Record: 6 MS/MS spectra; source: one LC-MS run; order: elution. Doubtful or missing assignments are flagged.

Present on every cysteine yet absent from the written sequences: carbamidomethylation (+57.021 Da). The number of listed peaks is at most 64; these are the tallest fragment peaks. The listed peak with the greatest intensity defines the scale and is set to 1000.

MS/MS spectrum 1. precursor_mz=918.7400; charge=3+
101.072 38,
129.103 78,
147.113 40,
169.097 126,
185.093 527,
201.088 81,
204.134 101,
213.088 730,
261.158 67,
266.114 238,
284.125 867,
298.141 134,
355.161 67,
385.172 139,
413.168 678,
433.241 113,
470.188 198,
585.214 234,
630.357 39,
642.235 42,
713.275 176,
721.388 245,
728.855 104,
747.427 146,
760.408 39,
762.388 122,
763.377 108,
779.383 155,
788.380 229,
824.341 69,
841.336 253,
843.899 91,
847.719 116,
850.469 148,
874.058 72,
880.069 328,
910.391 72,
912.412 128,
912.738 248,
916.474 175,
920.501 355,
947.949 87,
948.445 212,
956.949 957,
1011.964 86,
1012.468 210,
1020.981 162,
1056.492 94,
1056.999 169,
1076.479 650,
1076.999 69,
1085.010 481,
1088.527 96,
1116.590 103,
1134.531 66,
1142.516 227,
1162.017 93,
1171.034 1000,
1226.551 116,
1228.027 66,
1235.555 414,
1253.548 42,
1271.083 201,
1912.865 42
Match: DPAEGDGAQPEETPRDGDKPEETQGK isolated at M+1
Confidence in the match: 0.90
Bond coverage: 18 of 25 | Residues whose order the peaks leave open: P10-E11, P14-D16, G17-D18, P20-E22, T23-Q24
Peak labels:
  101.072 immonium Q
  129.103 y1-H2O
  147.113 y1
  169.097 internal PA
  185.093 a2
  201.088 internal AE
  204.134 y2
  213.088 b2
  266.114 b3-H2O
  284.125 b3
  298.141 internal PAE
  355.161 internal QPE
  385.172 a4
  413.168 b4
  433.241 y4
  470.188 b5
  585.214 b6
  642.235 b7
  713.275 b8
  728.855 y13^2
  779.383 y14^2
  788.380 y7
  824.341 b16-H2O^2
  841.336 b9
  843.899 y15^2
  847.719 y24^3
  880.069 y25^3
  912.412 parent-H2O^3
  912.738 parent-NH3^3
  916.474 y8
  947.949 y17-H2O^2
  948.445 y17-NH3^2
  956.949 y17^2
  1011.964 y18-H2O^2
  1012.468 y18-NH3^2
  1020.981 y18^2
  1056.492 y19^2
  1056.999 y19^2+i
  1085.010 y20^2
  1088.527 y10
  1142.516 y21^2
  1162.017 y22-H2O^2
  1171.034 y22^2
  1226.551 y23-H2O^2
  1235.555 y23^2
  1271.083 y24^2

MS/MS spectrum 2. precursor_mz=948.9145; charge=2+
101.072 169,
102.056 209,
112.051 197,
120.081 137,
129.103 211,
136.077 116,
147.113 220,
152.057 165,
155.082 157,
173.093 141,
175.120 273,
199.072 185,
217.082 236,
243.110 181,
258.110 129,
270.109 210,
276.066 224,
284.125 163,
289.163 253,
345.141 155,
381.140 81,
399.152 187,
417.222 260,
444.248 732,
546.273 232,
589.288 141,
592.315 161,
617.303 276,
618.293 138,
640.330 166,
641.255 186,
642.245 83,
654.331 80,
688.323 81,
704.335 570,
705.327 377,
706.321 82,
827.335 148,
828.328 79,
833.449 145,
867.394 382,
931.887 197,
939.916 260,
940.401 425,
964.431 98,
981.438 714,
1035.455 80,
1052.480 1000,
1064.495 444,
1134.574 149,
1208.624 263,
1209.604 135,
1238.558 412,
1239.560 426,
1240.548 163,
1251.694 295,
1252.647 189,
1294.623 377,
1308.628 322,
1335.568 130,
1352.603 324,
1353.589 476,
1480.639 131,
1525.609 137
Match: Q(+0.98)ASEQNWANYSAEQNR
Confidence in the match: 0.90
Bond coverage: 10 of 15 | Residues whose order the peaks leave open: Q1-Q5, A12-E13
Peak labels:
  101.072 immonium Q
  102.056 a1
  136.077 immonium Y
  173.093 a2
  175.120 y1
  199.072 internal SE-H2O
  217.082 internal SE
  243.110 internal QN
  258.110 internal EQ
  270.109 b3-H2O
  289.163 y2
  345.141 internal SEQ
  399.152 b4-H2O
  417.222 y3
  617.303 y5
  641.255 b6-H2O
  642.245 b6-NH3
  704.335 y6
  827.335 b7-H2O
  867.394 y7
  939.916 parent-H2O^2
  940.401 parent-NH3^2
  981.438 y8
  1035.455 y9-NH3
  1052.480 y9
  1238.558 y10
  1239.560 y10+i
  1335.568 y11-NH3
  1352.603 y11

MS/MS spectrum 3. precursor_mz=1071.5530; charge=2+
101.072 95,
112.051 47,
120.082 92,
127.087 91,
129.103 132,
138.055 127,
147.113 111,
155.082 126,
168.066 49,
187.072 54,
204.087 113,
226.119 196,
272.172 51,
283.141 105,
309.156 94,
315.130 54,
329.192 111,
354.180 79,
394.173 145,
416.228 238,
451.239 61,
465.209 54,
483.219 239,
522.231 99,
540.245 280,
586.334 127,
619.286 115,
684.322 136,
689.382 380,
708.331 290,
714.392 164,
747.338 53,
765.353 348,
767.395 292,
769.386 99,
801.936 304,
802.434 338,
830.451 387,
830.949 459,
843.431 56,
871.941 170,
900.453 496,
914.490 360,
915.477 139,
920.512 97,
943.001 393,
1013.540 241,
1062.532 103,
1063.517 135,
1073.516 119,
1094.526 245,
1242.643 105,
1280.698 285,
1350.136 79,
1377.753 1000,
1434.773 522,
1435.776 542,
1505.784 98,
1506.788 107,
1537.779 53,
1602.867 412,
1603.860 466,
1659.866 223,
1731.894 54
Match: GAQ(+0.98)GPAGPAGPPGLIGEQGISGPR
Confidence in the match: 0.99
Bond coverage: 15 of 23 | Residues whose order the peaks leave open: G1-Q3, P5-A6, P8-A9, P12-L14, G19-I20, P23-R24
Peak labels:
  101.072 a2
  127.087 internal GP-CO
  155.082 internal GP
  187.072 internal Q(+0.98)G
  226.119 internal GPA
  272.172 y2
  283.141 internal GPAG
  309.156 internal GPPG
  315.130 b4
  329.192 y3
  394.173 b5-H2O
  416.228 y4
  465.209 b6-H2O
  483.219 b6
  522.231 b7-H2O
  540.245 b7
  586.334 y6
  619.286 b8-H2O
  689.382 y14^2
  708.331 b9
  714.392 y7
  747.338 b10-H2O
  765.353 b10
  801.936 y17^2
  802.434 y17^2+i
  830.451 y18^2
  830.949 y18^2+i
  843.431 y8
  900.453 y9
  914.490 y20^2
  943.001 y21^2
  1013.540 y10
  1062.532 parent-H2O^2
  1242.643 b15
  1280.698 y13
  1377.753 y14
  1434.773 y15
  1435.776 y15+i
  1602.867 y17
  1603.860 y17+i
  1659.866 y18

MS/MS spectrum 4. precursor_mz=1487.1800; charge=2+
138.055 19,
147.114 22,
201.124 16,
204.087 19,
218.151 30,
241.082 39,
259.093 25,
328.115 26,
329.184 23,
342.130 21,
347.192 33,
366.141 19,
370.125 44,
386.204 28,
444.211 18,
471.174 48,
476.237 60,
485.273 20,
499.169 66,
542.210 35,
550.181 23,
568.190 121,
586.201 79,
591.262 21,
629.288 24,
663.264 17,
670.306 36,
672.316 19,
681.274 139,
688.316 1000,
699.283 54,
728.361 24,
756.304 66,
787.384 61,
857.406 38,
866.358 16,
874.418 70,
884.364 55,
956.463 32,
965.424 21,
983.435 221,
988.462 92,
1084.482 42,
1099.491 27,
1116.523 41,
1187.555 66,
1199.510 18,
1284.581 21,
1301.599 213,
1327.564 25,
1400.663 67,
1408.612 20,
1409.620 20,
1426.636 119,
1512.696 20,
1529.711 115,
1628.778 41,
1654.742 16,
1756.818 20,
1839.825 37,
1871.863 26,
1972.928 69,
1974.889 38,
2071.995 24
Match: Q(+0.98)EEESLGQVTDQVEVNAQNSVPDEEAK
Confidence in the match: 0.95
Other contenders: QEEESLGQVTDQVEVNAQNSVPDEEAK isolated at M+1, 0.05
Bond coverage: 19 of 26 | Residues whose order the peaks leave open: Q1-E2, E3-Q8, D11-Q12
Peak labels, taking the likeliest candidate:
  147.114 y1
  201.124 y2-NH3
  218.151 y2
  241.082 b2-H2O
  259.093 b2
  329.184 y3-H2O
  342.130 internal PDE
  347.192 y3
  370.125 b3-H2O
  386.204 internal SLGQ
  444.211 internal QVTD
  471.174 internal PDEE
  476.237 y4
  499.169 b4-H2O
  542.210 internal PDEEA
  586.201 b5-H2O
  591.262 y5
  670.306 y6-H2O
  688.316 y6
  699.283 b6-H2O
  756.304 b7-H2O
  787.384 y7
  874.418 y8
  884.364 b8-H2O
  983.435 b9-H2O
  988.462 y9
  1084.482 b10-H2O
  1099.491 y10-NH3
  1116.523 y10
  1187.555 y11
  1199.510 b11-H2O
  1284.581 y12-NH3
  1301.599 y12
  1327.564 b12-H2O
  1400.663 y13
  1426.636 b13-H2O
  1512.696 y14-NH3
  1529.711 y14
  1628.778 y15
  1654.742 b15-H2O
  1839.825 b17-H2O
  1871.863 y17
  1972.928 y18
  2071.995 y19

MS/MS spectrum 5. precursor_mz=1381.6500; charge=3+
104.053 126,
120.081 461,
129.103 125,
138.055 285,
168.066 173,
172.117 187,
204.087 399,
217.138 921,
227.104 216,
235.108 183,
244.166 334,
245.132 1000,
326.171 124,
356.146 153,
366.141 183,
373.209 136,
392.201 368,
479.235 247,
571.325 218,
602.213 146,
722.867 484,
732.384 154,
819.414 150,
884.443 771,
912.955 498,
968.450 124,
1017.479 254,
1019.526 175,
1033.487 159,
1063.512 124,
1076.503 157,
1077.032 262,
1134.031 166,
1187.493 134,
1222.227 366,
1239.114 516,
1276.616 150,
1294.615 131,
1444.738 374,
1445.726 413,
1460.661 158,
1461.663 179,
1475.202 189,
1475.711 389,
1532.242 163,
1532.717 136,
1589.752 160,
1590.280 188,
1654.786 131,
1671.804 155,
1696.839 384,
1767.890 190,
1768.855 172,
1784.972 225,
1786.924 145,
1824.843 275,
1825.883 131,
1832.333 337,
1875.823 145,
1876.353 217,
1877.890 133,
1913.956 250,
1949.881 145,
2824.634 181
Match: MLFSPEEMDLSQEQPLDAQQGPPEPAQESLSGSESKPK isolated at M+1
Confidence in the match: 0.50
Other contenders: MLFSPEEMDLSQEQ(+0.98)PLDAQQGPPEPAQESLSGSESKPK, 0.20; MLFSPEEMDLSQ(+0.98)EQPLDAQQGPPEPAQESLSGSESKPK, 0.20
Peak labels, taking the likeliest candidate:
  104.053 immonium M
  120.081 immonium F
  129.103 y1-H2O
  217.138 a2
  227.104 internal PE
  235.108 internal FS
  244.166 y2
  245.132 b2
  326.171 internal PLD
  356.146 internal PEE
  392.201 b3
  479.235 b4
  602.213 internal PEEMD
  722.867 y14^2
  732.384 y7
  819.414 y8
  884.443 y17^2
  912.955 y18^2
  968.450 y19-NH3^2
  1019.526 y10
  1134.031 y22^2
  1239.114 y24^2
  1276.616 y12
  1294.615 y25-NH3^2
  1444.738 y14
  1475.202 y28^2
  1475.711 y28^2+i
  1654.786 y31^2
  1767.890 y17
  1832.333 y34^2
  1875.823 b16
  1949.881 b36^2

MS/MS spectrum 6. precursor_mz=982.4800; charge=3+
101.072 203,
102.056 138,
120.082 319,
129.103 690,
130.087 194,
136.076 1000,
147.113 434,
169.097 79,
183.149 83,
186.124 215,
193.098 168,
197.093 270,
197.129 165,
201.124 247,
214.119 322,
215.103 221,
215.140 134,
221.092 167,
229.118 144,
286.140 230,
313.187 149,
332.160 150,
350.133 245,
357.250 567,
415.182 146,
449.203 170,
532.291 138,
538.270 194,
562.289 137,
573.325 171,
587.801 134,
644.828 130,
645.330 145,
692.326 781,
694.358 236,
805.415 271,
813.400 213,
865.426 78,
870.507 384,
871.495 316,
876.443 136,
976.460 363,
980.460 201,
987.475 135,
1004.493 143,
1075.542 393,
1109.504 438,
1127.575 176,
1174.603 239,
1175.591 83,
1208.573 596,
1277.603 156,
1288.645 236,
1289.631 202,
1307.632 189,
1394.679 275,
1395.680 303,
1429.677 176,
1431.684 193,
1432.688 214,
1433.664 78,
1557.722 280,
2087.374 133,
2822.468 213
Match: DLKPETEYVVNVYSVVEDEYSEPLK isolated at M+1
Confidence in the match: 0.90
Bond coverage: 16 of 24 | Residues whose order the peaks leave open: D1-L2, K3-E7, E19-Y20, S21-E22, P23-L24
Peak labels:
  102.056 immonium E
  129.103 y1-H2O
  130.087 y1-NH3
  136.076 immonium Y
  147.113 y1
  186.124 internal VN-CO
  201.124 a2
  214.119 internal VN
  229.118 b2
  313.187 internal VVN
  357.250 y3
  538.270 b9^2
  573.325 y5
  587.801 b10^2
  644.828 b11^2
  645.330 b11^2+i
  694.358 b12^2
  813.400 b7
  865.426 y7
  976.460 b8
  980.460 y8
  1075.542 b9
  1109.504 y9
  1174.603 b10
  1208.573 y10
  1288.645 b11
  1289.631 y11-H2O
  1307.632 y11
  1394.679 y12
  1395.680 y12+i
  1557.722 y13

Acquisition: Organism of origin: Homo sapiens. Experimental condition: material: cells; extract: HLA class I bound peptides (immunoprecipitation); fraction: SCX fraction 1. Which fragmentation method? HCD.